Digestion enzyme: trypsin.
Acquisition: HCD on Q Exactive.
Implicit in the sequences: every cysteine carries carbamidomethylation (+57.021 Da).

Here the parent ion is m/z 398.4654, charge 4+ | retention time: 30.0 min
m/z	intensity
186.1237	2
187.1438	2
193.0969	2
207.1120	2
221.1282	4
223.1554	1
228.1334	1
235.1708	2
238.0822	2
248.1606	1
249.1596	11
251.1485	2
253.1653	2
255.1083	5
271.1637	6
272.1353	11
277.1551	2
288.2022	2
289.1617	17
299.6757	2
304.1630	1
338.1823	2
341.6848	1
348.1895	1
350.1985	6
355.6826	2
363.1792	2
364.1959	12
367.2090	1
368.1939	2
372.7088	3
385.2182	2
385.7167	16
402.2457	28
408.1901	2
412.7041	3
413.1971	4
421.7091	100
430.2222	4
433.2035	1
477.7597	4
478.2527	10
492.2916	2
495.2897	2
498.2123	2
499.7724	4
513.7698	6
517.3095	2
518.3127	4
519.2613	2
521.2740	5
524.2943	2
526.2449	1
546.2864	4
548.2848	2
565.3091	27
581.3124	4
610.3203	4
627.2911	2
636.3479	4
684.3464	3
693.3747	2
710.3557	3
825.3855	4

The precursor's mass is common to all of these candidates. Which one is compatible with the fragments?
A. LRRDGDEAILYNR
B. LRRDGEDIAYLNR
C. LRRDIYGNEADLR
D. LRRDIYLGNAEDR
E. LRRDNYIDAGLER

The answer is B.

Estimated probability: 0.99
Identified fragments:
228.1334 internal LN
249.1596 internal YL-CO
253.1653 b2-NH3
271.1637 b4^2+
272.1353 y2-NH3
277.1551 internal YL
289.1617 y2
299.6757 b5^2+
348.1895 internal IAY
355.6826 b6-NH3^2+
364.1959 b6^2+
385.2182 y3-NH3
402.2457 y3
412.7041 b7-H2O^2+
413.1971 b7-NH3^2+
421.7091 b7^2+
478.2527 b8^2+
513.7698 b9^2+
524.2943 b4-NH3
548.2848 y4-NH3
565.3091 y4
581.3124 b5-NH3
636.3479 y5
710.3557 b6-NH3
825.3855 b7-NH3